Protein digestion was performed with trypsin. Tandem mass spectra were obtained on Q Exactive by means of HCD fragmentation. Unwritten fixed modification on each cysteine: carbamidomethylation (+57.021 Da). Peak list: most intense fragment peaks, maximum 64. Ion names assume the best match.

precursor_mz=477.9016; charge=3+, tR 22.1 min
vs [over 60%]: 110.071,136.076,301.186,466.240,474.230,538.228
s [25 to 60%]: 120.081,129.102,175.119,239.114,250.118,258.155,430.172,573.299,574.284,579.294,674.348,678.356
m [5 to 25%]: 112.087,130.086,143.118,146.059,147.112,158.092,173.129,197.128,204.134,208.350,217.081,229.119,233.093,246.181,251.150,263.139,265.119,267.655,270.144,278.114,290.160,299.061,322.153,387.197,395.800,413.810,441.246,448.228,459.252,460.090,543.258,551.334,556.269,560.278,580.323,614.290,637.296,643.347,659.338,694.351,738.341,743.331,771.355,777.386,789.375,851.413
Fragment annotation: 110.071 [immonium H], 112.087 [immonium R-NH3], 158.092 [y1-NH3], 175.119 [y1], 239.114 [b2], 258.155 [y2-CH4SO], 322.153 [y2], 387.197 [y3-CH4SO], 448.228 [b4-H2O], 466.240 [b4], 474.230 [y4-CH4SO], 538.228 [y4], 573.299 [y5-CH4SO], 637.296 [y5], 674.348 [y6-CH4SO], 694.351 [b6], 738.341 [y6], 777.386 [b7-H2O], 789.375 [y7-CH4SO]
Putative peptide: HTLNIDTVSEM[+15.9949]R
Conf.: 99%
Modified residues: oxidation on M11 | Bond coverage: 7 of 11 | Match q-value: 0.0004 | Residues the ladder does not order: H1-T2, L3-N4, I5-D6, S9-E10